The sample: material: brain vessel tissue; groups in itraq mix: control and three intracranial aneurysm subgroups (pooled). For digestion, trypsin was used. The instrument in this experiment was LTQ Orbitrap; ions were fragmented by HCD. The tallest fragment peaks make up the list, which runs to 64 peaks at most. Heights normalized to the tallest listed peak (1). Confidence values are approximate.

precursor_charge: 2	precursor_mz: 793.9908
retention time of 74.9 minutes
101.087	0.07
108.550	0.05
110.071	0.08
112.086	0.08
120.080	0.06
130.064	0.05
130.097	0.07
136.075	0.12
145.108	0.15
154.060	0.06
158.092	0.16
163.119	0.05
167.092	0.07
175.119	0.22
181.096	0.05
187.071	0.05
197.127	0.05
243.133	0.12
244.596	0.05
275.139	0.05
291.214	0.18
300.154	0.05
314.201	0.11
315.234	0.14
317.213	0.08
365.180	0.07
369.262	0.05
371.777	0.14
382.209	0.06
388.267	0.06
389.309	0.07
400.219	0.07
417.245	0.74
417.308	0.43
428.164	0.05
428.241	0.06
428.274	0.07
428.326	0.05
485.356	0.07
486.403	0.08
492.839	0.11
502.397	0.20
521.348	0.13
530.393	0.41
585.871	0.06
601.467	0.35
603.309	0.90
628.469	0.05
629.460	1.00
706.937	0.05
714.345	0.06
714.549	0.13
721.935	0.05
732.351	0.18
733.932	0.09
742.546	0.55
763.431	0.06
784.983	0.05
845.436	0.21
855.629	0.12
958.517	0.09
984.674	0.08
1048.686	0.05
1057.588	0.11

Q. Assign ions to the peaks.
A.
175.119  y1 +R
417.245  y3 +LE
603.309  y5 +GE
732.351  y6 +E
845.436  y7 +L
958.517  y8 +I
1057.588  y9 +V
417.308  b1 +(itraq4)-K(itraq4)
530.393  b2 +L
629.460  b3 +V
742.546  b4 +I
855.629  b5 +L
984.674  b6 +E
492.839  b6 2+
521.348  b7 2+ +G
585.871  b8 2+ +E
706.937  b10 2+ +LE
158.092  y1-NH3
400.219  y3-NH3
714.345  y6-H2O
389.309  a1
502.397  a2
601.467  a3
714.549  a4
784.983  p-H2O 2+
187.071  int. EG
243.133  int. LE
300.154  int. LEG
112.086  imm R-NH3
145.108  tag ion

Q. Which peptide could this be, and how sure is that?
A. {"(itraq4)-K(itraq4)LVILEGELER": "99%"}